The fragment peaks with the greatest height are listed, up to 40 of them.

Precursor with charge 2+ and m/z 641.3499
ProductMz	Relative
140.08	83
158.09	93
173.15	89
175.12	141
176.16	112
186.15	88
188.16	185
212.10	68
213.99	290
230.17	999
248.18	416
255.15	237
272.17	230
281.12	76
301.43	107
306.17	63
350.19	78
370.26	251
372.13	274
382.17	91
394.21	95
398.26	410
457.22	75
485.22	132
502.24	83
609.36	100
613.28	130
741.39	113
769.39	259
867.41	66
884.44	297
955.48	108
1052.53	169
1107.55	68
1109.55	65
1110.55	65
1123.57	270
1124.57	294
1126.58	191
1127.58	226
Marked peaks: 175.12 y1, 272.17 y2, 884.44 y8, 955.48 y9, 398.26 b2, 609.36 b5, 769.39 b6, 158.09 y1-NH3, 255.15 y2-NH3, 867.41 y8-NH3, 370.26 a2, 741.39 a6, 212.10 int PGG, 372.13 int PGGC[Carbamidomethyl], 485.22 int PGGC[Carbamidomethyl]I, 613.28 int PGGC[Carbamidomethyl]IQ, 230.17 tag ion
Top candidate: [TMT6plex]-PAPGGC[Carbamidomethyl]IQPR
Confidence in the match: firm
PTMs: a TMT 6/10/11-plex tag on the N-terminus and carbamidomethylation on C6; Calculated mass: 1280.6862 Da; Precursor mass error: -0.8 ppm; Intensity explained: 54%; Bonds covered: 6 of 9; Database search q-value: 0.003; Organism: Mus musculus; Observed mass: 1280.685 Da; Residues whose order the peaks leave open: P3-G5, I7-Q8

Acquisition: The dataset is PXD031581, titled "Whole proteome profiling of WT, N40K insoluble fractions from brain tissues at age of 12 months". In terms of species, the sample is from Mus musculus. Conditions of this sample: run type: fraction series; material: hippocampus; time: 12 months of age; extract: RIPA-insoluble fraction (8 M urea, 2% SDS); tmt mix: wild type and N40K transgenic; fraction: 36. The proteins had been digested by trypsin. Acquisition details: instrument Q Exactive HF, fragmentation HCD.